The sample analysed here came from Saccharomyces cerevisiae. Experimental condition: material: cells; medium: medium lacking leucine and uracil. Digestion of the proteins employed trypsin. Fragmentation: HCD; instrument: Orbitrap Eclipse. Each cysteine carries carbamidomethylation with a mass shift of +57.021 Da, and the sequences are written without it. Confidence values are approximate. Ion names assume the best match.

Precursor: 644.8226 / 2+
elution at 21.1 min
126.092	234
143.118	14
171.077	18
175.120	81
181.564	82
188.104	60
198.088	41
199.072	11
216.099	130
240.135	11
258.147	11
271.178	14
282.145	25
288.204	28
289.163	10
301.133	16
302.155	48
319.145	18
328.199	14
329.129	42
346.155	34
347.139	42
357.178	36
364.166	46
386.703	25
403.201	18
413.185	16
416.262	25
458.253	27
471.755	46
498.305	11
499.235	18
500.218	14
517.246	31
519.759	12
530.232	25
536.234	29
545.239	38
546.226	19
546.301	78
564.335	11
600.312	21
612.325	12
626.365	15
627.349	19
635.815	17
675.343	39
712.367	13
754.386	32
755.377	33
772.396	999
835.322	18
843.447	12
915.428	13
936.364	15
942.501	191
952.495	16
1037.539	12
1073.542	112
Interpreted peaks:
126.09	imm K(ac)-NH3
143.12	imm K(ac)
175.12	y1
188.10	a2
198.09	b2-H2O
199.07	b2-NH3
216.10	b2
240.14	internal GTV-H2O
258.15	internal GTV
289.16	y2
302.16	internal MK(ac)
319.15	a3
329.13	b3-H2O
347.14	b3
386.70	y7^2+
403.20	internal TMK(ac)
471.76	y8^2+
499.24	b4-H2O
500.22	b4-NH3
517.25	b4
546.30	y5
635.82	precursor-H2O^2+
675.34	y6
754.39	y7-H2O
755.38	y7-NH3
772.40	y7
942.50	y8
1073.54	y9
Proposed peptide: NTMK(ac)PEGTVNR (almost certain)
Chemical formula: C52H89N17O19S | Explained intensity: 78% | Backbone bonds with an ion: 7 of 10 | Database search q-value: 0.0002 | Protein: Putative flavin carrier protein 3 (FLC3, P53121) | Position in protein: 605-615 | Precursor neutral mass: 1287.631 Da | Stretches of unproven order: N1-T2, G7-V9